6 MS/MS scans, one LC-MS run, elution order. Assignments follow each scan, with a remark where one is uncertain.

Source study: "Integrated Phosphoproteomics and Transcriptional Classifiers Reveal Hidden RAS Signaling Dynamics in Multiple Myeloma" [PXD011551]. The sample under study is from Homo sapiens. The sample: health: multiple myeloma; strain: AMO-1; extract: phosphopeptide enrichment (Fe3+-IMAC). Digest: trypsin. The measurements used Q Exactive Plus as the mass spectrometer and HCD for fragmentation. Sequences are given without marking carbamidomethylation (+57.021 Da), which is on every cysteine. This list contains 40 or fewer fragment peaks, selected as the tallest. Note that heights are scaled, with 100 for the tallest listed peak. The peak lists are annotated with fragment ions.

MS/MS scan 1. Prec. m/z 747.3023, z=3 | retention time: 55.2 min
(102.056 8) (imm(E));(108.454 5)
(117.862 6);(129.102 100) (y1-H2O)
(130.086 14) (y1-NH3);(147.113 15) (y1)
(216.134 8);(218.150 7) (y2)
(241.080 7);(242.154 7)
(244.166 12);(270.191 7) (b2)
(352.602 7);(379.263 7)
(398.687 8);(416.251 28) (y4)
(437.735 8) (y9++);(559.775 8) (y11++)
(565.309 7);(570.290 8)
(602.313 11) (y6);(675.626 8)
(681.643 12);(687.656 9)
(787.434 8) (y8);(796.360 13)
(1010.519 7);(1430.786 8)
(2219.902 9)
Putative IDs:
#1 RLS(+79.97)GSS(+79.97)EDEEDSGKGEPTAK selected as M+1, probability 0.25
#2 RLS(+79.97)GS(+79.97)SEDEEDSGKGEPTAK selected as M+1, probability 0.25
#3 RLSGS(+79.97)S(+79.97)EDEEDSGKGEPTAK selected as M+1, probability 0.20
#4 RLSGSS(+79.97)EDEEDS(+79.97)GKGEPTAK selected as M+1, probability 0.05
The fragments leave the site open.
Measured neutral mass: 2238.885 Da (M+1 peak)

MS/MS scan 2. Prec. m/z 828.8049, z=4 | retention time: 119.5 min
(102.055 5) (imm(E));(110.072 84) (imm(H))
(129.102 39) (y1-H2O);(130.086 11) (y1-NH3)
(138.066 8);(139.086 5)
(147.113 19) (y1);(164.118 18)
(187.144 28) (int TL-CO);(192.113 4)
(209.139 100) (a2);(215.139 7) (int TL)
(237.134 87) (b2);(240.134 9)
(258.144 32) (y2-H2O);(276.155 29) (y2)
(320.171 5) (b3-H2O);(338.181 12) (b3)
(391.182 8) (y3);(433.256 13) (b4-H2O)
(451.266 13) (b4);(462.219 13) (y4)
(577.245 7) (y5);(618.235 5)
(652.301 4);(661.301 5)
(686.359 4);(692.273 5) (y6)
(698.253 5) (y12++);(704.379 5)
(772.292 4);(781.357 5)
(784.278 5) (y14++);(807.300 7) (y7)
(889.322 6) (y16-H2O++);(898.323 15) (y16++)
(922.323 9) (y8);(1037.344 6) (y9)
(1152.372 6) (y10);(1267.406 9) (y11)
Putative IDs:
#1 HVTLPSS(+79.97)PRS(+79.97)NT(+79.97)PMGDKDDDDDDDADEK, probability 0.60
#2 HVTLPS(+79.97)S(+79.97)PRSNT(+79.97)PMGDKDDDDDDDADEK, probability 0.15
#3 HVTLPS(+79.97)SPRS(+79.97)NT(+79.97)PMGDKDDDDDDDADEK, probability 0.10
#4 HVTLPS(+79.97)S(+79.97)PRS(+79.97)NTPMGDKDDDDDDDADEK, probability 0.05
The fragments leave the site open.
Protein's organism: Homo sapiens
Measured neutral mass: 3311.190 Da

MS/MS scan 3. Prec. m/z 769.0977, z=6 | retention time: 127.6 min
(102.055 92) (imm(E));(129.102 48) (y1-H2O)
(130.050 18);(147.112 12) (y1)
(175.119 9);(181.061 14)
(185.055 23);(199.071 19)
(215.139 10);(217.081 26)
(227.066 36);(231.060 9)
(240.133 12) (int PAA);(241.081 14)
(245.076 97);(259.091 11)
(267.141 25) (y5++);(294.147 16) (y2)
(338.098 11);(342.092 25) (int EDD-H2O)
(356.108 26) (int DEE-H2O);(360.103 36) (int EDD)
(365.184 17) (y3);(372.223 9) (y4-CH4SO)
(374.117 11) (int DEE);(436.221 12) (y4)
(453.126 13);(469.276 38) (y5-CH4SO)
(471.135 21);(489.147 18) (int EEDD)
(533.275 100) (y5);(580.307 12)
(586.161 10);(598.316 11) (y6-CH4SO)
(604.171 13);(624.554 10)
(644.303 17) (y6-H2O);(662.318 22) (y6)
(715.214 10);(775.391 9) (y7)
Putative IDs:
#1 NAKKEDS(+79.97)DEEEDDDS(+79.97)EEDEEDDEDEDEDEDEIEPAAM(+15.99)K selected as M+1, probability 0.50
#2 N(+0.98)AKKEDS(+79.97)DEEEDDDS(+79.97)EEDEEDDEDEDEDEDEIEPAAM(+15.99)K, probability 0.10
A deamidated peptide is hard to tell from a heavier isotope of the unmodified one.
Measured neutral mass: 4608.543 Da (M+1 peak)

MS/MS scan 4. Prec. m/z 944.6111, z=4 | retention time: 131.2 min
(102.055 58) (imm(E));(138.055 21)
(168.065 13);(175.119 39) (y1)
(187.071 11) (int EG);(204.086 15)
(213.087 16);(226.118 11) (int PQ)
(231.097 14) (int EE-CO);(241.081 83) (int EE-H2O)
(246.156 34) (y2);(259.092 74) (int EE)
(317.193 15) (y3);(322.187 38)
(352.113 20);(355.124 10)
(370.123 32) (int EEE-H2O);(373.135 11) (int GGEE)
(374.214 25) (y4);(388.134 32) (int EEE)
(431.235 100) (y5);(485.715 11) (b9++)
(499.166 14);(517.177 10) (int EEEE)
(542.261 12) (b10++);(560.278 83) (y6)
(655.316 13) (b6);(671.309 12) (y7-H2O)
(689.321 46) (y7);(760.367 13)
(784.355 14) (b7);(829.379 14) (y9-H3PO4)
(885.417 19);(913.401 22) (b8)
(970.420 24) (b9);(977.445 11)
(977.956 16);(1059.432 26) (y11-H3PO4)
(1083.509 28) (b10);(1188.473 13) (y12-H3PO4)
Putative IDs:
#1 TPQRGDEEGLGGEEEEEEEEEEEDDS(+79.97)AEEGGAAR selected as M+2, probability 0.90
Protein's organism: Homo sapiens
Measured neutral mass: 3774.415 Da (M+2 peak)

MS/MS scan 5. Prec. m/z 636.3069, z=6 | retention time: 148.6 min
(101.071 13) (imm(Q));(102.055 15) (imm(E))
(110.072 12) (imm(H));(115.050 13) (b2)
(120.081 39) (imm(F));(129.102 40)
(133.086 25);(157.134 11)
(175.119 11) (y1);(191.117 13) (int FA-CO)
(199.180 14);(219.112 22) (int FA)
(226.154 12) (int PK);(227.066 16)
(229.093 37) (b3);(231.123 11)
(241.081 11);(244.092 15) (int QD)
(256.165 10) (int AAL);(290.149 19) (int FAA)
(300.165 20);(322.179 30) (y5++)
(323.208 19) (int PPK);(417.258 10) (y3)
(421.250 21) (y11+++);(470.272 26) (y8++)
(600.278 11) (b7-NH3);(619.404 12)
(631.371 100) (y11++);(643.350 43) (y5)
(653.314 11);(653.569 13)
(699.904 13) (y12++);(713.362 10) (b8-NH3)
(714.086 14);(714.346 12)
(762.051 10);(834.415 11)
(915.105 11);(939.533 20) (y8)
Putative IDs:
#1 GGNVFAALIQDQS(+79.97)EEEEEEEKHPPKPAKPEKNR selected as M+2, probability 0.85
Protein's organism: Homo sapiens
Measured neutral mass: 3811.798 Da (M+2 peak)

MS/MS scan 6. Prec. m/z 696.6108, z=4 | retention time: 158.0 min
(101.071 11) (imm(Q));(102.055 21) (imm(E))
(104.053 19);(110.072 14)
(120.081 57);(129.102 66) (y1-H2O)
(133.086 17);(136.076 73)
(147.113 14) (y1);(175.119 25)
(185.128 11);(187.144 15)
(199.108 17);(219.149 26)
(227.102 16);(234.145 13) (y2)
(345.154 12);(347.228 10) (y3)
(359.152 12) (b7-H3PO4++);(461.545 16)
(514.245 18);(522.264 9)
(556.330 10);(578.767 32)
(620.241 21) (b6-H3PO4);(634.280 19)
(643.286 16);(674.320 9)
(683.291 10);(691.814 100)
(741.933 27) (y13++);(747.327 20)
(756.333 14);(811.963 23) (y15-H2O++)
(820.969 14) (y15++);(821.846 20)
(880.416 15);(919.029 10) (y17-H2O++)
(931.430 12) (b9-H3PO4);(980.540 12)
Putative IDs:
#1 KASS(+79.97)PS(+79.97)PLTIGTPESQRKPSIILSK selected as M+1, probability 0.45
#2 KAS(+79.97)SPS(+79.97)PLTIGTPESQRKPSIILSK selected as M+1, probability 0.10
#3 KAS(+79.97)S(+79.97)PSPLTIGTPESQRKPSIILSK selected as M+1, probability 0.10
#4 KASS(+79.97)PSPLTIGT(+79.97)PESQRKPSIILSK selected as M+1, probability 0.05
The fragments leave the site open.
Measured neutral mass: 2782.414 Da (M+1 peak)